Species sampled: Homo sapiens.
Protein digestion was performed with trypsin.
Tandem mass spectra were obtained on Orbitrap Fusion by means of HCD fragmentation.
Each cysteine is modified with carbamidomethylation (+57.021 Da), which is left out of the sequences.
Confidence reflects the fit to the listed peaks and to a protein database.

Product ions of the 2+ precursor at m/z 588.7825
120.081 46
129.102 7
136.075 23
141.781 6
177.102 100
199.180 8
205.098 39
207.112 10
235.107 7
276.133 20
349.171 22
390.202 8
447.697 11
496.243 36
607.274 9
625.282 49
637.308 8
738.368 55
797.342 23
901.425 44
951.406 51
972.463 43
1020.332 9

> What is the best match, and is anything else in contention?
{"GFAYIEFSDK": "99%"}

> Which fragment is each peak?
120.081 → imm. F
129.102 → y1-H2O
136.075 → imm. Y
177.102 → a2
205.098 → b2
207.112 → int. AY-CO
235.107 → int. AY
276.133 → b3
349.171 → y3
390.202 → int. IEF
496.243 → y4
607.274 → y5-H2O
625.282 → y5
738.368 → y6
901.425 → y7
972.463 → y8

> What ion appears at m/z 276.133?
m/z 276.133 is b3: the first 3 residues (GFA), charge 1+.

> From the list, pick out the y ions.
y3, y4, y5, y6, y7 and y8.

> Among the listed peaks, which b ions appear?
b2 and b3.